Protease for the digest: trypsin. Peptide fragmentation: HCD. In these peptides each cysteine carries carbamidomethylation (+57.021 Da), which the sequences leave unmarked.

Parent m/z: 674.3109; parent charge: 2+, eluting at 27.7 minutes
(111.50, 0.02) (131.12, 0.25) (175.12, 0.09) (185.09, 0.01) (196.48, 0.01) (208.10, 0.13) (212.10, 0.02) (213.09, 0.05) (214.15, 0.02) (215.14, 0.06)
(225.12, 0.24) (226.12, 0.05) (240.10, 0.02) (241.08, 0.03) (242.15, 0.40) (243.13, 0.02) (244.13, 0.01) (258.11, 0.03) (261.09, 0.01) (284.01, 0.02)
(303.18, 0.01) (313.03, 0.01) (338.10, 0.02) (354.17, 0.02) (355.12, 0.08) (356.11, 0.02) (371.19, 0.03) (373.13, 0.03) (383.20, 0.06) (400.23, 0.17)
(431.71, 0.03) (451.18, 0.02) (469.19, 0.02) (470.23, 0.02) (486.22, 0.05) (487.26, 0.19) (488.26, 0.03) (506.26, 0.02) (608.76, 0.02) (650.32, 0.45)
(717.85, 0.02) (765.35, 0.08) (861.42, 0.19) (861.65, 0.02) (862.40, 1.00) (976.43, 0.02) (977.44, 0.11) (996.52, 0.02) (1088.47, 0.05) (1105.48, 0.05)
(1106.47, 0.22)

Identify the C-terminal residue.
It is arginine (R).

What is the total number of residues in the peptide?
11 residues in total.

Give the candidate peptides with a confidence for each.
LQEDPN(+0.98)YSPQR
Probability: 99%

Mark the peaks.
175.12 is y1, 185.09 is int. SP, 213.09 is int. DP, 214.15 is a2, 225.12 is b2-NH3, 226.12 is int. PQ, 240.10 is int. QE-H2O, 242.15 is b2, 258.11 is int. QE, 303.18 is y2, 354.17 is b3-NH3, 355.12 is int. QED-H2O, 371.19 is b3, 373.13 is int. QED, 383.20 is y3-NH3, 400.23 is y3, 431.71 is y7++, 470.23 is y4-NH3, 486.22 is b4, 487.26 is y4, 608.76 is y10-H2O++, 650.32 is y5, 765.35 is y6, 862.40 is y7, 977.44 is y8, 1088.47 is y9-H2O, 1106.47 is y9

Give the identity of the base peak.
m/z 862.40 is due to y7, that is, the last 7 residues (PNYSPQR), charge 1+.

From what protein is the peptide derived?
Large proline-rich protein BAG6 (BAG6, P46379), residues 1110 to 1120.

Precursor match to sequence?
Theoretical m/z = 674.3124, thus error = -2.2 ppm.

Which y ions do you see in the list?
y1, y2, y3, y4, y5, y6, y7, y8 and y9.